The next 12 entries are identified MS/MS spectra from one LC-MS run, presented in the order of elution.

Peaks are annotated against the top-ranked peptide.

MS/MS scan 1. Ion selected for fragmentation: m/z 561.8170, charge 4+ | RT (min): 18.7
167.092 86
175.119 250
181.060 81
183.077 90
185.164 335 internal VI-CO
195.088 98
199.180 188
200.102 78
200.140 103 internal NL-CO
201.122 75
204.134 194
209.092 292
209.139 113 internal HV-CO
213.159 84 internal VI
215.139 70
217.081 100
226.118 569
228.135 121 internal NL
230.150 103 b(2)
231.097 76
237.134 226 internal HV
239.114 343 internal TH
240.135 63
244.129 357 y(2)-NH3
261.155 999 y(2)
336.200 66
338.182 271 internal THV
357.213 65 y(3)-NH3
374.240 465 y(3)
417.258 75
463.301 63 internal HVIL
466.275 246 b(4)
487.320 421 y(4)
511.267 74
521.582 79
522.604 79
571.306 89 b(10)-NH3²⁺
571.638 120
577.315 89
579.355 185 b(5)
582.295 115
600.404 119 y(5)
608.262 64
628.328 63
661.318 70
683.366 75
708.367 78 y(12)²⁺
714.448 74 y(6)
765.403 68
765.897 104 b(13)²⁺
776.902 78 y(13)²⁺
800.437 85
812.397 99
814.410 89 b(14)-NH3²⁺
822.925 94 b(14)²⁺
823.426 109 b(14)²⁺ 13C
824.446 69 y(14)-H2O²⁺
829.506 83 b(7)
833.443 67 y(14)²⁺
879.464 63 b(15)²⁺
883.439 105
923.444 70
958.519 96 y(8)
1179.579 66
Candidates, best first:
- KTHVILHSNQKDENLLINK [99%]

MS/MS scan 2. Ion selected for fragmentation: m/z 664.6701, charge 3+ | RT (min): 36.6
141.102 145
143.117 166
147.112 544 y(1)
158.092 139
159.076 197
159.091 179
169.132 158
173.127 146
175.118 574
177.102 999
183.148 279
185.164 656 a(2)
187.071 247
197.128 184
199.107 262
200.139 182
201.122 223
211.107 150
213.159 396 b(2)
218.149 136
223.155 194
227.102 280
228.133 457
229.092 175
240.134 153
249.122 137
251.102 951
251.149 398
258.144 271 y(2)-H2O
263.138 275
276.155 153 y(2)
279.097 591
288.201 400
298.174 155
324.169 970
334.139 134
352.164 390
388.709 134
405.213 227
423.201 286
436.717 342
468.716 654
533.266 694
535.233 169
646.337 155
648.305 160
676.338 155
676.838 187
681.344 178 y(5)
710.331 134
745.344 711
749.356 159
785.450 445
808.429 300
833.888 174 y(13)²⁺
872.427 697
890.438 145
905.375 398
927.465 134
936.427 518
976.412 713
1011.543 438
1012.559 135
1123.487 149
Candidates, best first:
- IVLHLKEDM[Oxidation]SEYLEEK [90%]

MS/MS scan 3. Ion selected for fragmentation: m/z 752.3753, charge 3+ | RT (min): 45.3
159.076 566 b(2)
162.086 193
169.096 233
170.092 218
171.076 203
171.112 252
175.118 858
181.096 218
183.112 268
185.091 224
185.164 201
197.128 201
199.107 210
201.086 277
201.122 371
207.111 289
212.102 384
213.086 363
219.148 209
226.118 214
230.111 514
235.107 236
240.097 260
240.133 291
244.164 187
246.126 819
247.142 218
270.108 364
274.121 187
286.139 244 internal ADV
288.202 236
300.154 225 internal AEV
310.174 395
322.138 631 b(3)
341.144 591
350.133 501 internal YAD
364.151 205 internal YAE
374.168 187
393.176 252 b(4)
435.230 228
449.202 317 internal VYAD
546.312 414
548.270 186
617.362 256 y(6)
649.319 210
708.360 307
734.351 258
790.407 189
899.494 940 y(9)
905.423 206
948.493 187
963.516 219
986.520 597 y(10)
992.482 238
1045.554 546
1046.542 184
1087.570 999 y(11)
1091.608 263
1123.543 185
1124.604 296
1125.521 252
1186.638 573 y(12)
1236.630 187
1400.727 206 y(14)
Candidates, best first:
- TGYAEVYADVVTSPNAAGKVDK [90%]

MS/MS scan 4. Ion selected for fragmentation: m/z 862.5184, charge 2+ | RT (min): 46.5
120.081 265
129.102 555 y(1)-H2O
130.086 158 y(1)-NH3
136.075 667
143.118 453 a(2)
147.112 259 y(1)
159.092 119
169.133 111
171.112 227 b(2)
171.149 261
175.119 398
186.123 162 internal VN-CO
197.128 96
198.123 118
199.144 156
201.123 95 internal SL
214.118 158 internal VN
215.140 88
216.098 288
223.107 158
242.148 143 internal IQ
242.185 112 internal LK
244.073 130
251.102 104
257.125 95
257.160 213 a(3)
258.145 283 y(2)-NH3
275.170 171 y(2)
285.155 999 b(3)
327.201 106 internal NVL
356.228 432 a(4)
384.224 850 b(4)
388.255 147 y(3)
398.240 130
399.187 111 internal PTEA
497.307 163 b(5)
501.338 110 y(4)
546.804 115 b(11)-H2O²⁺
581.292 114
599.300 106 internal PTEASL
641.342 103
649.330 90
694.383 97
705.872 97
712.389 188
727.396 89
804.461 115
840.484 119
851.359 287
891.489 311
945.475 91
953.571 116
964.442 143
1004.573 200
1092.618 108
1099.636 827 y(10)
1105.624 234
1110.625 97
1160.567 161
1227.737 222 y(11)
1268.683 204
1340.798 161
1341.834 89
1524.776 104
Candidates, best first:
- AVNVLKPTEASLLIQK [99%]

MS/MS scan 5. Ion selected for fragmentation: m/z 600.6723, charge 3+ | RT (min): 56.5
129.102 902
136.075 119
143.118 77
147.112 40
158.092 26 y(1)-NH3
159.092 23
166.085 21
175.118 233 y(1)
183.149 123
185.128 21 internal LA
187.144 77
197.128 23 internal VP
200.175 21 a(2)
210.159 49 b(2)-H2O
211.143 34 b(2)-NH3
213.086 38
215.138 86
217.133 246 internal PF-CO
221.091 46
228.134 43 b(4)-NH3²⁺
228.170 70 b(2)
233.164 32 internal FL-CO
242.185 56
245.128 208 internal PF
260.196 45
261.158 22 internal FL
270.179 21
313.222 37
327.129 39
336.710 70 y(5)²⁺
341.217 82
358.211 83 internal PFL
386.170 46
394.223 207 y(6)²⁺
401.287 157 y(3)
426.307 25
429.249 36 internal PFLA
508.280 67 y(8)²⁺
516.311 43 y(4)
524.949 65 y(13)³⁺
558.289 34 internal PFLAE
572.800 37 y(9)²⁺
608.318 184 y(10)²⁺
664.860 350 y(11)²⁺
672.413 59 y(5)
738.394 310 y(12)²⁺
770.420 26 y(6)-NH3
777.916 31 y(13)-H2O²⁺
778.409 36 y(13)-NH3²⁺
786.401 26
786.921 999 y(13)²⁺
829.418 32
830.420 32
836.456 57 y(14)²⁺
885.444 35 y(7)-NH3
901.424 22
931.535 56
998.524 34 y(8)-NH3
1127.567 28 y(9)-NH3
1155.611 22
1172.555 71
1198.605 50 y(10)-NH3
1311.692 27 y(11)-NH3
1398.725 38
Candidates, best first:
- KVPFLAELDDRDLLR [99%]

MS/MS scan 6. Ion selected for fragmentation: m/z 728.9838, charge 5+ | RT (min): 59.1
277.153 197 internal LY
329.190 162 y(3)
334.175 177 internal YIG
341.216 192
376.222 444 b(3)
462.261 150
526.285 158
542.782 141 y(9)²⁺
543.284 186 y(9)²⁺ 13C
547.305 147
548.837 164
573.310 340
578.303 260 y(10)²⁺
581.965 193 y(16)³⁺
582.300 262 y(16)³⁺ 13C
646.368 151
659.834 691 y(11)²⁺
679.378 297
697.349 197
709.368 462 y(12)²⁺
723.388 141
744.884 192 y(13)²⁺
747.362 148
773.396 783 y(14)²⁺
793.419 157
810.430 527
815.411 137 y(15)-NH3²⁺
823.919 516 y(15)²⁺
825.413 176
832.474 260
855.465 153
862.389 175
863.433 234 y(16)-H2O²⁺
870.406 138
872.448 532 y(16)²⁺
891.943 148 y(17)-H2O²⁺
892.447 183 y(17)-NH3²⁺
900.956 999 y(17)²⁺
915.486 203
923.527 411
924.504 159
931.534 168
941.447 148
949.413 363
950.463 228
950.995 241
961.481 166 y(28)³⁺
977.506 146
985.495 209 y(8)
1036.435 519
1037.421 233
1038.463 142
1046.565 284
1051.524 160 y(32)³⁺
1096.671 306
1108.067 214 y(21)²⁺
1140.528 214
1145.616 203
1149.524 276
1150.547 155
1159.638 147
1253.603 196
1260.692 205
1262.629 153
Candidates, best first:
- VLYIGAAAGTSVSHVSDIVGPTGAVYAVEFSHRPGR [90%]

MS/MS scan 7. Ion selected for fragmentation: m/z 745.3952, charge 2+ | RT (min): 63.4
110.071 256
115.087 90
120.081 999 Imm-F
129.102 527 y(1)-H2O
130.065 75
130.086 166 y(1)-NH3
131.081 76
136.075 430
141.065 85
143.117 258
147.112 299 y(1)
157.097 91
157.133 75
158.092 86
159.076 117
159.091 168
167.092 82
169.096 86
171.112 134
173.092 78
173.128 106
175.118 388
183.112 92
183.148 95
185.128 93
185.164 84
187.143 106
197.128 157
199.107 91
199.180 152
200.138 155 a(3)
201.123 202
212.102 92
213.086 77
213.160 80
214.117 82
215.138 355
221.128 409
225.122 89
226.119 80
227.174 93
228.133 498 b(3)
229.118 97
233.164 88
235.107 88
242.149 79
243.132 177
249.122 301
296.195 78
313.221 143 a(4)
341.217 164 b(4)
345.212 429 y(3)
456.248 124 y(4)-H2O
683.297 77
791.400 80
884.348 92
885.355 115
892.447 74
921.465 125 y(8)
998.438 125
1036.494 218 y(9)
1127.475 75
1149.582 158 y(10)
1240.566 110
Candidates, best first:
- GGLLLDFSNVEPTK [90%]

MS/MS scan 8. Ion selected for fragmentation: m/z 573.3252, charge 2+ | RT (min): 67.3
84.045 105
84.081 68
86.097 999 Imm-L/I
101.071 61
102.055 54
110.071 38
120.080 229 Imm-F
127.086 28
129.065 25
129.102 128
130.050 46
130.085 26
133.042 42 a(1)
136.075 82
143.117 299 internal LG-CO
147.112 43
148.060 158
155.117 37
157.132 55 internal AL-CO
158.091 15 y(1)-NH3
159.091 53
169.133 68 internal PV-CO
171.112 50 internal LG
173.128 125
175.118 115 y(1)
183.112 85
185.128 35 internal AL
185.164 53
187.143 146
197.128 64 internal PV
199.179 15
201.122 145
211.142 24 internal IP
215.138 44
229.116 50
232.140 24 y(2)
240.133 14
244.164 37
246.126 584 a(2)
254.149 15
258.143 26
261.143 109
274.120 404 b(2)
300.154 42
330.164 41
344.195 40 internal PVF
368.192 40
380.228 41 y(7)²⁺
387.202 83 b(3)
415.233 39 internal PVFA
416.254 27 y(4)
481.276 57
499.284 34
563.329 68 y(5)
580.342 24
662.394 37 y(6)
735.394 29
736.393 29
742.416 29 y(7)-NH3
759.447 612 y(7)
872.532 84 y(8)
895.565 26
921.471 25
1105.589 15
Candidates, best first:
- C[Carbamidomethyl]LIPVFALGR [90%]

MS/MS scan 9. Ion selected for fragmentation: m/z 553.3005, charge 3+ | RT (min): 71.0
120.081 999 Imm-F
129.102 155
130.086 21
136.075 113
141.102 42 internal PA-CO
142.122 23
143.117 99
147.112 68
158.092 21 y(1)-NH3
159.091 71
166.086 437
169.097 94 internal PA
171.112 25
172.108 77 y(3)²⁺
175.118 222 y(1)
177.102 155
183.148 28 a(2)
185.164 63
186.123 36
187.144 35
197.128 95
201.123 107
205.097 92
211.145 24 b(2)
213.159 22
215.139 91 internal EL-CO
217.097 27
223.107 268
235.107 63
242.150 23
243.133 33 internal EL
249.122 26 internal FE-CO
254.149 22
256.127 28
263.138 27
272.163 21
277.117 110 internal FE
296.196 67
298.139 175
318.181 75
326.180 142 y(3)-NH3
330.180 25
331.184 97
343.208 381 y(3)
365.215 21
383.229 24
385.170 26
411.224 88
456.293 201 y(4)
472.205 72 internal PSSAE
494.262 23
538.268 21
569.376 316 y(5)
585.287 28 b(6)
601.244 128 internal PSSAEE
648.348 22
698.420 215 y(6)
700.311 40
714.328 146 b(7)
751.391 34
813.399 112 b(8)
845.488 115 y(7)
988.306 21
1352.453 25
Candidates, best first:
- IPSSAEEVFELLPAR [99%]

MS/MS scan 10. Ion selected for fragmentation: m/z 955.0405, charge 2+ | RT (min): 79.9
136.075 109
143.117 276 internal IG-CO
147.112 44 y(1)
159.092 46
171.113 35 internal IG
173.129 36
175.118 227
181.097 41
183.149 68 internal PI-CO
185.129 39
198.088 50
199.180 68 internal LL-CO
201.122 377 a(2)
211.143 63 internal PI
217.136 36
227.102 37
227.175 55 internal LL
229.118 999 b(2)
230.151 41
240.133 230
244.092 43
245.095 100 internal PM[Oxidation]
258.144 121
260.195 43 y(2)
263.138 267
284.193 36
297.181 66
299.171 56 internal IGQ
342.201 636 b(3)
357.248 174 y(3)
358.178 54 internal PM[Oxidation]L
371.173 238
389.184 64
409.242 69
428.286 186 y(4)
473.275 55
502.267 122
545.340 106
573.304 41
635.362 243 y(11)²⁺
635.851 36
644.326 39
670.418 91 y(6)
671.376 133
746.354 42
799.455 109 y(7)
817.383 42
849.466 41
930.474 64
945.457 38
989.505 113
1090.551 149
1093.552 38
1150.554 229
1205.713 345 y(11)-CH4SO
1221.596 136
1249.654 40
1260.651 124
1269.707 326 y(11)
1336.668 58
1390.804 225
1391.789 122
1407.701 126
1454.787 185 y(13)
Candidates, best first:
- DLLIGQPM[Oxidation]LLELEAPIK [99%]
Probable co-eluting peptide: TSLNNIETAIVESDLGLTTNNDGSIIR (3+, m/z 954.16): 175.118 -> y(1); 545.340 -> y(5); 989.505 -> y(9); 1090.551 -> y(10); 1260.651 -> y(12)

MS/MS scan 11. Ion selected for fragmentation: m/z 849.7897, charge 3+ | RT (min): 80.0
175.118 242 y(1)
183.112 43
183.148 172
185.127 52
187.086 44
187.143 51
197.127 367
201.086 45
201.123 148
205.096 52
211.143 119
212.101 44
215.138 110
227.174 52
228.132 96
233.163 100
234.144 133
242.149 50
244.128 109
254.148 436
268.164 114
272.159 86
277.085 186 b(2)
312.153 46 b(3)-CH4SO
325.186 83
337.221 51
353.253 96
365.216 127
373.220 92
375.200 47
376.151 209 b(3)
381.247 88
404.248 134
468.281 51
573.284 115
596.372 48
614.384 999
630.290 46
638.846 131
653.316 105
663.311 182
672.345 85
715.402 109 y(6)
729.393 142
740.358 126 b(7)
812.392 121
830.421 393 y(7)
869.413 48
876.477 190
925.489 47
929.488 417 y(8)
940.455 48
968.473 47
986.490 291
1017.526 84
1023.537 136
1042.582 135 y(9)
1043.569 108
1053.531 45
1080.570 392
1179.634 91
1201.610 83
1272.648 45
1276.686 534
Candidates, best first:
- M[Oxidation]EVPGPLPVINNDLIVDELQVAR [90%]

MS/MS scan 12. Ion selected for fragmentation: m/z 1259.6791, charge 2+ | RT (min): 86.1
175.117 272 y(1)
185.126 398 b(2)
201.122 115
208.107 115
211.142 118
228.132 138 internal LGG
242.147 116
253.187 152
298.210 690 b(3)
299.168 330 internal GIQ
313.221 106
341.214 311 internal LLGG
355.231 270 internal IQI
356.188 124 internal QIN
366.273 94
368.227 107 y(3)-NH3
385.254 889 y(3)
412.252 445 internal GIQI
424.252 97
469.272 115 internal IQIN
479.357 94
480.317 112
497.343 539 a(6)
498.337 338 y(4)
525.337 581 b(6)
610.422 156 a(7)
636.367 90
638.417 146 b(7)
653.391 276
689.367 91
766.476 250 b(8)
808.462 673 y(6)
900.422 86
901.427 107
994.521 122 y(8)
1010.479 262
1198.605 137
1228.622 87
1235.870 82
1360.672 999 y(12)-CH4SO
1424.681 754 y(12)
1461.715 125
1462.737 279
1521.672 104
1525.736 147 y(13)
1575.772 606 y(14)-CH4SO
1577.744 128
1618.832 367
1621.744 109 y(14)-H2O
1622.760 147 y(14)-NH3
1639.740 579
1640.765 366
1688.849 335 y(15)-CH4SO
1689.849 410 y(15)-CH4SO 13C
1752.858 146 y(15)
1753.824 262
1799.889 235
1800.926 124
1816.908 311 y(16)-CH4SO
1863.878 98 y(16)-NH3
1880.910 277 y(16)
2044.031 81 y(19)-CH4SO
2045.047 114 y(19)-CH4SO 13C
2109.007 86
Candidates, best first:
- IALLGGIQINTPEGM[Oxidation]ADYFLPLR [99%]

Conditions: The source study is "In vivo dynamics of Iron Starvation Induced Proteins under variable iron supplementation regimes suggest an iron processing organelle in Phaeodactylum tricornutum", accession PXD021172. This one is from Phaeodactylum tricornutum. Sample conditions: material: cells. The proteins underwent trypsin digestion. MS instrument: Q Exactive Plus.